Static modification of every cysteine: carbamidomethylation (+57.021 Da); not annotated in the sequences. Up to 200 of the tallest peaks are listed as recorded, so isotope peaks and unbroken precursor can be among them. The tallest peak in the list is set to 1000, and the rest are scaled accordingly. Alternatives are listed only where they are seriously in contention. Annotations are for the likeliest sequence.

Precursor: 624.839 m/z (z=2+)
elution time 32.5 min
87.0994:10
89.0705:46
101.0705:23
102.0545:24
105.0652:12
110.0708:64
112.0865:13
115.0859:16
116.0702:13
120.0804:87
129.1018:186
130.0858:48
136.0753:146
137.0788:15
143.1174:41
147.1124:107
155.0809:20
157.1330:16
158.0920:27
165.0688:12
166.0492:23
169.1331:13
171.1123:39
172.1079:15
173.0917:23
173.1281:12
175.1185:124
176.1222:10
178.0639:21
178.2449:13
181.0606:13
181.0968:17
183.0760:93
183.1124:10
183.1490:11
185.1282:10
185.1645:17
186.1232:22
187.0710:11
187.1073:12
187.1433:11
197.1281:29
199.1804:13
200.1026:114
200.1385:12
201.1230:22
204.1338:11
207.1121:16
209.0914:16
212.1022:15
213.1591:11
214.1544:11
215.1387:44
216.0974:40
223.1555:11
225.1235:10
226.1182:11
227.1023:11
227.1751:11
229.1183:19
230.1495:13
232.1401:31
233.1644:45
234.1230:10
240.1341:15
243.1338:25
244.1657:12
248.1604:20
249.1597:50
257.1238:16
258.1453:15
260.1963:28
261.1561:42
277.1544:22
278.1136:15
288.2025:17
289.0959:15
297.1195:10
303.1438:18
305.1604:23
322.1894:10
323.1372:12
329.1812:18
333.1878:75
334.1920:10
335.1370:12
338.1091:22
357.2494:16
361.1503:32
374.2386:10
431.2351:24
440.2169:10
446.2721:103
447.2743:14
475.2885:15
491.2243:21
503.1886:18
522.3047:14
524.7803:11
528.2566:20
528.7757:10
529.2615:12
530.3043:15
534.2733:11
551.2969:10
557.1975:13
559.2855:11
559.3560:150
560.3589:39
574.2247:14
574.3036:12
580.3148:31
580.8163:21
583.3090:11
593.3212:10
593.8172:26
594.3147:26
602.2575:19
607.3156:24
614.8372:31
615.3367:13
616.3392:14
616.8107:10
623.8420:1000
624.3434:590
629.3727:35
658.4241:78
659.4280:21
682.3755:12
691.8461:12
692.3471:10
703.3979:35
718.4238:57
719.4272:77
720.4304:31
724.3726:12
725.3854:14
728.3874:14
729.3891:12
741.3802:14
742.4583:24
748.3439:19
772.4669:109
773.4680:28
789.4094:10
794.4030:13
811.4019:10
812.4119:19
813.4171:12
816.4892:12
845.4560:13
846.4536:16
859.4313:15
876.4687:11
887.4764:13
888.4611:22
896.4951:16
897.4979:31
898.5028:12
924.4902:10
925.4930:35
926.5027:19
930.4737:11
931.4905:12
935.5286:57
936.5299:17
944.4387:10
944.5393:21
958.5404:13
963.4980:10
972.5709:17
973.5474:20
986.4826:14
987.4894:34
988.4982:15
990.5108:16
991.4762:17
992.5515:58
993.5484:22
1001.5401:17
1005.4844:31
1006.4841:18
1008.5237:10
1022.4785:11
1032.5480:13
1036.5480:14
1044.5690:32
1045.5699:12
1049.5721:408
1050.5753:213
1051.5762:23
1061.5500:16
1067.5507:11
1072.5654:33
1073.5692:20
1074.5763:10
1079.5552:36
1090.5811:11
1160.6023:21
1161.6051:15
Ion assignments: 175.1185 is y1 +R, 232.1401 is y2 +G, 333.1878 is y3 +T, 446.2721 is y4 +I, 559.3560 is y5 +I, 658.4241 is y6 +V, 772.4669 is y7 +N, 935.5286 is y8 +Y, 992.5515 is y9 +G, 1049.5721 is y10 +G, 200.1026 is b2 +AQ, 257.1238 is b3 +G, 158.0920 is y1-NH3, 1032.5480 is y10-NH3, 1160.6023 is y11-NH3, 580.3148 is y11-H2O(2+), 183.0760 is b2-NH3, 297.1195 is b4-NH3, 574.2247 is b6-NH3, 172.1079 is a2, 185.1645 is internal VI-CO, 187.1433 is internal IT-CO, 197.1281 is internal IT-H2O, 199.1804 is internal II-CO, 213.1591 is internal VI, 215.1387 is internal IT, 227.1751 is internal II, 278.1136 is internal YN, 335.1370 is internal GYN, 101.0705 is imm(Q), 112.0865 is imm(R-NH3), 136.0753 is imm(Y), 137.0788 is imm(Y) isotope, 176.1222 is y1 isotope, 334.1920 is y3 isotope, 447.2743 is y4 isotope, 560.3589 is y5 isotope, 580.8163 is y11-H2O(2+) isotope, 659.4280 is y6 isotope, 773.4680 is y7 isotope, 936.5299 is y8 isotope, 993.5484 is y9 isotope, 1050.5753 is y10 isotope, 1051.5762 is y10 2nd isotope, 1161.6051 is y11-NH3 isotope
Sequence: AQGGYNVIITGR (0.99)
Formula: C54H89N17O17
Calculated mass: 1247.6622 Da
Intensity explained: 33%
Cleavages seen: 10 of 11
Neutral mass: 1247.663 Da
Termini: one end was not made by the enzyme

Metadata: This one is from Prevotella intermedia ATCC 25611 = DSM 20706. The sample: strain: ATCC 25611; medium: brain-heart infusion and tryptic soy broth with hemin, vitamin K and cysteine; time: 24 h growth. enzyme=trypsin. Mass spectrometer used: Orbitrap Fusion Lumos.